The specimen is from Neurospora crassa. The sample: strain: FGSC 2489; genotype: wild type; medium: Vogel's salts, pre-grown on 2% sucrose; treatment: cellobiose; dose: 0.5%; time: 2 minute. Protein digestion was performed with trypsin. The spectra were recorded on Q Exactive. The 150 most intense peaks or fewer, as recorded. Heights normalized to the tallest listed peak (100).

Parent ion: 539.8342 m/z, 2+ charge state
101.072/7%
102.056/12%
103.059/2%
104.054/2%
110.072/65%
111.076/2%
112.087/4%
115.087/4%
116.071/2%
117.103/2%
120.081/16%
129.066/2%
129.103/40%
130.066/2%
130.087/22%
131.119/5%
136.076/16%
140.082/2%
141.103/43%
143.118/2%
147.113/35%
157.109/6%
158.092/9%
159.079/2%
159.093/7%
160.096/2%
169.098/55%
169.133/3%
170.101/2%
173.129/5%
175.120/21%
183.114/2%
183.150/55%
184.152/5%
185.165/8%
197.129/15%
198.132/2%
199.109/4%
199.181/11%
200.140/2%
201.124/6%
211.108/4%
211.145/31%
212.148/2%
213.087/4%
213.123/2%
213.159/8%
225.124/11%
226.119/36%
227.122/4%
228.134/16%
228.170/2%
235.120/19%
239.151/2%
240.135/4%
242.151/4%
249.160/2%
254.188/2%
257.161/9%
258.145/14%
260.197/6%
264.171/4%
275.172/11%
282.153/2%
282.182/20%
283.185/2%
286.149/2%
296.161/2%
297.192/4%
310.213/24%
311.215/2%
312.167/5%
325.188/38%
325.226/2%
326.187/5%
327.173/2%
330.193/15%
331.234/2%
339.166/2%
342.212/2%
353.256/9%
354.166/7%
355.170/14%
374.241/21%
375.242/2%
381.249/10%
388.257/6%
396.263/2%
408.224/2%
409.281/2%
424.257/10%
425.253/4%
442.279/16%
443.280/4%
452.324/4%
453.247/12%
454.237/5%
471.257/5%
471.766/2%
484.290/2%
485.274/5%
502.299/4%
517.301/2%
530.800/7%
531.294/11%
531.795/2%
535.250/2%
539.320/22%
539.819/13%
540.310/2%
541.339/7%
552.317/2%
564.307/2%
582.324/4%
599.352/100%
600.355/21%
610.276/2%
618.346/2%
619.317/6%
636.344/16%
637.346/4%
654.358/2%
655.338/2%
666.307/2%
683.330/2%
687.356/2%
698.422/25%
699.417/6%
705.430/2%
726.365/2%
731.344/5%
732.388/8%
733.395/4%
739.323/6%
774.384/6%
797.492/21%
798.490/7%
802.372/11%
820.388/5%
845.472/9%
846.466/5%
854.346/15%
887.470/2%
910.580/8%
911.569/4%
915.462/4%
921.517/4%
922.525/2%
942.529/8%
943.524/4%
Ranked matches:
- APIVVPQVQK (very strong, 99%)
Calculated mass: 1077.6546 Da | Precursor error: -0.7 ppm | Matched intensity: 43% | Cleavages seen: 8 of 9 | Measured neutral mass: 1077.654 Da
Fragment assignments: imm Q (101.072), y1-H2O+ (129.103), y1-NH3+ (130.087), a2+ (141.103), y1+ (147.113), b2+ (169.098), b2+ isotope (170.101), a3+ (254.188), y2-H2O+ (257.161), y2-NH3+ (258.145), b3-H2O+ (264.171), y2+ (275.172), b3+ (282.182), b3+ isotope (283.185), PIV internal (310.213), PIV internal isotope (311.215), VPQ internal (325.188), a4+ (353.256), y3+ (374.241), y3+ isotope (375.242), b4+ (381.249), PIVV internal (409.281), VVPQ internal (424.257), PQVQ internal (453.247), y4-H2O+ (484.290), y4-NH3+ (485.274), y4+ (502.299), y5-NH3+ (582.324), y5+ (599.352), y5+ isotope (600.355), y6+ (698.422), b7+ (705.430), y7+ (797.492), y7+ isotope (798.490), y8+ (910.580)